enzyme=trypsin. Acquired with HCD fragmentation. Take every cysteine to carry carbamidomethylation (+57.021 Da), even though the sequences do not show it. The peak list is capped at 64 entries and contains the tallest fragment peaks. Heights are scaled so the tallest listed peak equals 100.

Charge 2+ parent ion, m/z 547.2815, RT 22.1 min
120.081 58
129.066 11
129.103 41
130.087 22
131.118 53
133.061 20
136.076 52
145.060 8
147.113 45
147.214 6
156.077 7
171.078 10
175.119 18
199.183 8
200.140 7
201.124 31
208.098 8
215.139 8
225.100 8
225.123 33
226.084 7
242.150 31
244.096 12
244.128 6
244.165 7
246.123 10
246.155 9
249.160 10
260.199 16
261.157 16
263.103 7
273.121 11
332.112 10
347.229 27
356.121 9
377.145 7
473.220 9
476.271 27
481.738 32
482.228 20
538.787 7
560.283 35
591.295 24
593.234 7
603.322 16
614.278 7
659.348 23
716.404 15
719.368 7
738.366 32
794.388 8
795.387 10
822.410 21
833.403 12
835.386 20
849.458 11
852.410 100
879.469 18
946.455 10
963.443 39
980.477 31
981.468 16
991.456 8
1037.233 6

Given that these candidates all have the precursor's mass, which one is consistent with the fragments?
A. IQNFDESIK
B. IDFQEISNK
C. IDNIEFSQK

It's A: IQNFDESIK. Per candidate, the matched b and y ions number 9 for A, 4 for B and 2 for C.

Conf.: 99%
Peaks accounted for: 852.410 -> y7; 120.081 -> immonium F; 147.113 -> y1; 129.103 -> y1-H2O; 963.443 -> y8-NH3; 225.123 -> b2-NH3; 738.366 -> y6; 242.150 -> b2; 201.124 -> internal SI; 980.477 -> y8; 347.229 -> y3; 476.271 -> y4; 591.295 -> y5; 130.087 -> y1-NH3; 482.228 -> y8-NH3^2; 835.386 -> y7-NH3; 260.199 -> y2; 263.103 -> internal FD; 377.145 -> internal NFD